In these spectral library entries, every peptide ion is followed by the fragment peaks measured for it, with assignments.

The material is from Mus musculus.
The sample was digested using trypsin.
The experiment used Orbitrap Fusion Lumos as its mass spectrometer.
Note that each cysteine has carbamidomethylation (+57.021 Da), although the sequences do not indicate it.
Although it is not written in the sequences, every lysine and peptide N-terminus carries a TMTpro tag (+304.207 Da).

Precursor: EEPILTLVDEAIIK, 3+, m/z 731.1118
- pk 183.150 3
- pk 185.165 3 "internal LV-CO"
- pk 187.145 9 "internal LT-CO"
- pk 197.129 16 "internal LT-H2O"
- pk 201.088 3 "internal EA"
- pk 213.160 3 "internal LV"
- pk 215.104 4 "internal VD"
- pk 215.140 11 "internal LT"
- pk 217.082 2 "internal DE-CO"
- pk 230.171 10
- pk 233.181 2
- pk 245.078 11 "internal DE"
- pk 282.155 2
- pk 305.216 5 "cleaved tag"
- pk 310.212 3
- pk 316.115 8 "internal DEA"
- pk 321.677 3
- pk 328.188 5 "internal LVD"
- pk 330.681 23
- pk 344.146 4 "internal VDE"
- pk 373.226 8
- pk 387.224 14
- pk 388.289 4
- pk 407.266 4
- pk 415.182 2 "internal VDEA"
- pk 429.244 4
- pk 434.257 8 "b1"
- pk 443.766 19
- pk 450.318 4
- pk 451.322 62 "y1"
- pk 484.783 2
- pk 485.285 52
- pk 494.291 27
- pk 527.830 5
- pk 535.306 3 "a2"
- pk 541.827 18
- pk 550.828 2
- pk 562.297 3
- pk 563.302 54 "b2"
- pk 563.402 4
- pk 564.406 76 "y2"
- pk 590.382 2
- pk 648.873 2
- pk 660.352 16 "b3"
- pk 677.491 25 "y3"
- pk 745.445 14 "a4"
- pk 748.528 11 "y4"
- pk 755.427 3 "b4-H2O"
- pk 772.436 6
- pk 773.440 100 "b4"
- pk 858.530 3 "a5"
- pk 859.548 2
- pk 877.557 3
- pk 885.524 2
- pk 886.525 39 "b5"
- pk 943.550 5
- pk 968.562 2
- pk 969.562 53 "b6-H2O"
- pk 987.571 24 "b6"
- pk 992.606 5 "y6"
- pk 993.594 2
- pk 1082.642 5 "b7-H2O"
- pk 1100.649 7 "b7"
- pk 1199.723 2 "b8"
Estimated probability: 99%

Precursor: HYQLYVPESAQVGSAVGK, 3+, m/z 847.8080
- pk 101.072 17 "imm(Q)"
- pk 110.072 19 "imm(H)"
- pk 123.937 8
- pk 136.076 38 "imm(Y)"
- pk 152.209 9
- pk 199.109 8 "internal PE-CO"
- pk 227.104 26 "internal PE"
- pk 230.172 39
- pk 248.196 9
- pk 287.139 7 "internal SAQ"
- pk 305.218 16 "cleaved tag"
- pk 311.687 21
- pk 314.137 28 "internal PES"
- pk 353.208 22
- pk 367.206 99 "b3^2"
- pk 385.174 18 "internal PESA"
- pk 388.293 16
- pk 402.201 9
- pk 409.748 18
- pk 414.280 13 "a1"
- pk 418.299 13
- pk 419.257 11
- pk 420.243 9
- pk 423.746 80 "b4^2"
- pk 442.274 41 "b1"
- pk 451.323 39 "y1"
- pk 491.282 26
- pk 505.276 48 "b5^2"
- pk 508.344 100 "y2"
- pk 513.231 24 "internal PESAQ"
- pk 554.815 10 "b6^2"
- pk 605.336 40 "b2"
- pk 607.414 44 "y3"
- pk 612.306 9 "internal PESAQV"
- pk 664.367 13
- pk 678.448 14 "y4"
- pk 714.875 13
- pk 733.401 62 "b3"
- pk 735.422 12
- pk 745.389 9
- pk 765.486 21 "y5"
- pk 777.445 10
- pk 818.484 11
- pk 822.500 56 "y6"
- pk 874.433 16
- pk 921.577 13 "y7"
- pk 922.562 8
- pk 974.510 8
- pk 981.553 16 "a5"
- pk 1002.492 14
- pk 1009.546 76 "b5"
- pk 1080.619 9 "a6"
- pk 1097.221 10
- pk 1108.613 63 "b6"
- pk 1539.839 10
- pk 1540.822 17
- pk 2369.445 11
Estimated probability: 99%

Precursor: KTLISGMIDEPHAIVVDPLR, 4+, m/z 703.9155
- pk 102.056 6 "imm(E)"
- pk 104.053 5 "imm(M)"
- pk 110.072 19 "imm(H)"
- pk 120.081 5
- pk 136.076 3
- pk 166.062 5
- pk 175.120 27 "y1"
- pk 183.150 4 "internal PL-CO"
- pk 207.125 14 "internal PH-CO"
- pk 209.105 6 "internal HA"
- pk 211.146 3 "internal PL"
- pk 229.120 3 "internal ID"
- pk 230.172 7
- pk 235.120 21 "internal PH"
- pk 245.078 3 "internal DE"
- pk 305.216 3 "cleaved tag"
- pk 306.157 6 "internal PHA"
- pk 367.247 3 "y3-H2O"
- pk 368.230 10 "y3-NH3"
- pk 385.258 100 "y3"
- pk 419.244 3 "internal PHAI"
- pk 419.787 5 "b2^2"
- pk 451.322 4
- pk 462.333 4
- pk 476.330 14 "b3^2"
- pk 500.287 3 "y4"
- pk 510.304 5 "y9^2"
- pk 532.872 13 "b4^2"
- pk 552.368 3
- pk 576.389 9 "b5^2"
- pk 582.402 3
- pk 595.894 5 "b6-H2O^2"
- pk 599.354 6 "y5"
- pk 603.384 3
- pk 604.401 2
- pk 604.899 31 "b6^2"
- pk 635.035 4
- pk 635.365 5
- pk 644.371 8 "b12^3"
- pk 656.419 9
- pk 668.053 5 "b13^3"
- pk 670.419 35 "b7^2"
- pk 681.393 4 "y6-NH3"
- pk 698.423 16 "y6"
- pk 721.410 4
- pk 726.960 9 "b8^2"
- pk 732.413 3
- pk 752.427 5
- pk 784.476 36 "b9^2"
- pk 811.506 22 "y7"
- pk 835.001 5
- pk 848.996 32 "b10^2"
- pk 865.518 3 "y8-NH3"
- pk 882.543 30 "y8"
- pk 884.483 5
- pk 888.994 3
- pk 909.610 3
- pk 1019.602 8 "y9"
- pk 1020.618 3
- pk 1116.655 10 "y10"
- pk 1245.705 3 "y11"
- pk 1411.832 3
- pk 1412.815 5
- pk 1542.891 3
Estimated probability: 99%

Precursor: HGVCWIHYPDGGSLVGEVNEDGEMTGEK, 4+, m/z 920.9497
- pk 102.055 16 "imm(E)"
- pk 104.053 10 "imm(M)"
- pk 110.072 32 "imm(H)"
- pk 159.077 9 "internal TG"
- pk 175.120 10
- pk 187.072 19 "internal GE"
- pk 230.171 20
- pk 233.097 7 "internal MT"
- pk 244.094 13 "internal NE"
- pk 286.141 8 "internal VGE"
- pk 305.215 14 "cleaved tag"
- pk 376.254 7
- pk 379.703 9 "b4^2"
- pk 388.289 7
- pk 442.276 13 "b1"
- pk 451.322 63 "y1"
- pk 458.745 7
- pk 472.743 14 "b5^2"
- pk 509.240 8
- pk 527.255 7
- pk 529.291 11
- pk 580.366 23 "y2"
- pk 583.815 11
- pk 584.949 9
- pk 591.279 35
- pk 597.814 52 "b7^2"
- pk 598.342 36
- pk 626.329 8
- pk 637.387 100 "y3"
- pk 665.350 13
- pk 679.346 38 "b8^2"
- pk 722.416 7
- pk 738.435 67 "y4"
- pk 758.398 14 "b4"
- pk 778.960 9
- pk 785.384 13 "b10^2"
- pk 812.386 7 "y12-H2O^2"
- pk 842.411 14 "b12^2"
- pk 869.477 29 "y5"
- pk 871.924 9
- pk 876.921 45 "b13-H2O^2"
- pk 885.925 43 "b13^2"
- pk 916.486 9 "a5"
- pk 928.474 19
- pk 933.463 26 "b14-H2O^2"
- pk 942.466 33 "b14^2"
- pk 944.475 22 "b5"
- pk 992.001 16 "b15^2"
- pk 1020.514 12 "b16^2"
- pk 1029.575 8
- pk 1039.569 8
- pk 1055.547 11 "y7"
- pk 1057.562 51 "b6"
- pk 1071.526 8
- pk 1085.042 22 "b17^2"
- pk 1090.474 13
- pk 1091.470 20
- pk 1166.625 9 "a7"
- pk 1170.569 8 "y8"
- pk 1194.623 32 "b7"
- pk 1303.696 7
- pk 1329.696 10 "a8"
- pk 1357.689 23 "b8"
- pk 1566.768 7
Estimated probability: 99%